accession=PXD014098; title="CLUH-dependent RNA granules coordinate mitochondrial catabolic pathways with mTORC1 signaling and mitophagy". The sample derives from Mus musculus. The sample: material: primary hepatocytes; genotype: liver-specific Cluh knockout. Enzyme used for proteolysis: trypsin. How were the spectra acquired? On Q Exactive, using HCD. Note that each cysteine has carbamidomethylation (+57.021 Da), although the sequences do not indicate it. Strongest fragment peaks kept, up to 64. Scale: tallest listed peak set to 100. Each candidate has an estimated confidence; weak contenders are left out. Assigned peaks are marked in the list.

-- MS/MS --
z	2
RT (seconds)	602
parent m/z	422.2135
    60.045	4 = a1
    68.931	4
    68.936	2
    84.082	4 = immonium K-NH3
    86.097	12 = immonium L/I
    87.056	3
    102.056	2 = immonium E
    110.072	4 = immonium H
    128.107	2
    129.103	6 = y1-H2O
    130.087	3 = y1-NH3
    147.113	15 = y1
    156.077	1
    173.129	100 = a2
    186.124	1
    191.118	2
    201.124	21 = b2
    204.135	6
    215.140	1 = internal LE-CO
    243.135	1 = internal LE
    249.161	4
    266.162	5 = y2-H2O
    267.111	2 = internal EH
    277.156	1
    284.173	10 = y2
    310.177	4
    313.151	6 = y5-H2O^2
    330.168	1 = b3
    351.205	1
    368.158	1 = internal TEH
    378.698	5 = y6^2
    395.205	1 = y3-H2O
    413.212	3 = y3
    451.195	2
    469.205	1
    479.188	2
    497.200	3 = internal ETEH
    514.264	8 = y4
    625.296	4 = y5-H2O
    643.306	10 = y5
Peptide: SLETEHK
Estimated confidence: 99%
Modifications: none
Formula: C35H58N10O14
Mass error: -1.1 ppm
Backbone bonds with an ion: 6 of 6
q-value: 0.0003
From protein: Dolichyl-diphosphooligosaccharide--protein glycosyltransferase subunit 1 (Rpn1, Q91YQ5)
Residues: 519-525
Organism: Mus musculus
Precursor neutral mass: 842.412 Da